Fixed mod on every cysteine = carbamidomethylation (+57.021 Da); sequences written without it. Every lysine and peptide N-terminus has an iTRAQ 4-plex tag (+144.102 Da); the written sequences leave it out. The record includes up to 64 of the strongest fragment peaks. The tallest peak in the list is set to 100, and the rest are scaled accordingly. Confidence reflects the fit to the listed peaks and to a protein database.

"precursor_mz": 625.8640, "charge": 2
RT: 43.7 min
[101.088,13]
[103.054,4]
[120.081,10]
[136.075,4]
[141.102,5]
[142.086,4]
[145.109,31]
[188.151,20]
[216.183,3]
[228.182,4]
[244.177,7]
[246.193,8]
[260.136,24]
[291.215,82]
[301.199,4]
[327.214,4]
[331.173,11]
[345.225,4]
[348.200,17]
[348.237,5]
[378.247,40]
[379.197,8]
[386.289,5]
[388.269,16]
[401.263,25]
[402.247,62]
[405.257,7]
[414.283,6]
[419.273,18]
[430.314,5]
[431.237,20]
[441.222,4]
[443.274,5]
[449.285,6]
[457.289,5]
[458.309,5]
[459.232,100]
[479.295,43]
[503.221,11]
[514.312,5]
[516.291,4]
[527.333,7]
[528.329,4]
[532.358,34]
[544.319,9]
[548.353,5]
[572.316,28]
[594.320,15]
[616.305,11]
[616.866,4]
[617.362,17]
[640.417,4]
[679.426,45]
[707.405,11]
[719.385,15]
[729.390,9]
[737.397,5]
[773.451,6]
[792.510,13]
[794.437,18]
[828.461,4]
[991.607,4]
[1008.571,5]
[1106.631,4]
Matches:
1) DAQIFIQK 75%
2) DAQLFIQK 15%
These differ only by I and L, which have the same mass.
Precursor neutral mass: 1249.713 Da
Identified fragments under the best match: 291.215 y1 +K, 419.273 y2 +Q, 532.358 y3 +I, 679.426 y4 +F, 792.510 y5 +I, 991.607 y7 +AQ, 260.136 b1 +D, 331.173 b2 +A, 459.232 b3 +Q, 572.316 b4 +I, 719.385 b5 +F, 401.263 y2-18, 402.247 y2-17, 441.222 b3-18, 431.237 a3, 544.319 a4, 616.866 parent-18(2+), 617.362 parent-17(2+), 120.081 imm(F), 145.109 tag ion

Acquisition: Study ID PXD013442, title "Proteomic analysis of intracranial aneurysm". The sample was sourced from Homo sapiens. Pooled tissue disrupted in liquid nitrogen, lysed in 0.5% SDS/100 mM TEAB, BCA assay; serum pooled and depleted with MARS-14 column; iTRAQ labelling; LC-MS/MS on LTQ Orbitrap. Sample details: material: brain vessel tissue; groups in itraq mix: control and three intracranial aneurysm subgroups (pooled). The digestion used trypsin. The measurements used LTQ Orbitrap as the mass spectrometer and HCD for fragmentation.